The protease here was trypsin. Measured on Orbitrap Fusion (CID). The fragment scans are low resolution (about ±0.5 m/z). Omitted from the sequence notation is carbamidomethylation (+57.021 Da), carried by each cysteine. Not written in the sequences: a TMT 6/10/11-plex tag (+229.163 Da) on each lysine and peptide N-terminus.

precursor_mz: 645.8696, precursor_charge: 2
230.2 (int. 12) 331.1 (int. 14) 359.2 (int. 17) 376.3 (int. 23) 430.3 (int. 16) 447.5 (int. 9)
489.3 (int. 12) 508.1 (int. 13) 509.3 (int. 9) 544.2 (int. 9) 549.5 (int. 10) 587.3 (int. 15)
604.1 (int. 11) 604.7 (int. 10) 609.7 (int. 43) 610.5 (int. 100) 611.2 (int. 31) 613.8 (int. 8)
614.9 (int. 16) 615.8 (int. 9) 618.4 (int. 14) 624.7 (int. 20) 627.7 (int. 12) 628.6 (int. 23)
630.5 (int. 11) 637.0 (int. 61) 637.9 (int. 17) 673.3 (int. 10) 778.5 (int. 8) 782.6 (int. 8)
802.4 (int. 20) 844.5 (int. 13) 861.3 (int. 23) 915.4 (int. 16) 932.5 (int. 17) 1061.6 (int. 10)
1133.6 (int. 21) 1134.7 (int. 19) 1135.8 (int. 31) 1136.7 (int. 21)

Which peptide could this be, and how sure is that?
EANEELK
Confidence: very strong, 99%
Alternative assignments: none found

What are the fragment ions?
376.3  y1
489.3  y2
618.4  y3
932.5  y6
359.2  b1
430.3  b2
544.2  b3
673.3  b4
802.4  b5
915.4  b6
844.5  y5-NH3
331.1  a1
637.0  precursor-H2O++

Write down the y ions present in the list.
y1, y2, y3 and y6.

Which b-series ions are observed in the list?
b1, b2, b3, b4, b5 and b6.

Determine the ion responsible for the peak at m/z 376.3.
m/z 376.3 is due to y1, that is, the last residue (K), charge 1+.